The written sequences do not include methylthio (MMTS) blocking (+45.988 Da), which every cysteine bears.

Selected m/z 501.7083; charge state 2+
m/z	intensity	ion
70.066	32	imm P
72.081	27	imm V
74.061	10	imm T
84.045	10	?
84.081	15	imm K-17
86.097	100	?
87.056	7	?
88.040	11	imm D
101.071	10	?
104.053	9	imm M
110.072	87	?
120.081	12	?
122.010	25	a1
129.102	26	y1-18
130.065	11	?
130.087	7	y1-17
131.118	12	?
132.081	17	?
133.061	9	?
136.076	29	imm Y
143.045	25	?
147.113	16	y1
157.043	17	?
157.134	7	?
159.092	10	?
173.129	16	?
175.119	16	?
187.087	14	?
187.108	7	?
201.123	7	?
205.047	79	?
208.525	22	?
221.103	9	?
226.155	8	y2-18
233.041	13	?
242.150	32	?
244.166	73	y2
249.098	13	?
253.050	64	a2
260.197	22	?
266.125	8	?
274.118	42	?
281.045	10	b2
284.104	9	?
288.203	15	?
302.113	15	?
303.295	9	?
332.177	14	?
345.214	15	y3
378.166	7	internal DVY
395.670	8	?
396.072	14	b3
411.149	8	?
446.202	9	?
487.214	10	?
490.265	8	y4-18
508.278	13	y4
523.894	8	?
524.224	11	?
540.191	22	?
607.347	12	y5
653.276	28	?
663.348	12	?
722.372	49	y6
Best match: CMDVYTPK
P(correct): 99%
Runners-up: none
Calculated monoisotopic mass: 1001.4020 Da | Error: +0.0 ppm | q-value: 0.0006

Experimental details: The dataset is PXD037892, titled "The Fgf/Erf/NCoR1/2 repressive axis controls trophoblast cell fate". Species: Mus musculus. Recorded for this sample: strain: TSGFP trophoblast stem cell line; material: trophoblast stem cells; genotype: Tbl1x-3xFlag overexpression; treatment: PD0325901; dose: 3 µM; extract: anti-FLAG co-immunoprecipitation of nuclear extract, on-bead digest; method: Q Exactive HF. The proteins underwent trypsin digestion. Fragmentation = HCD.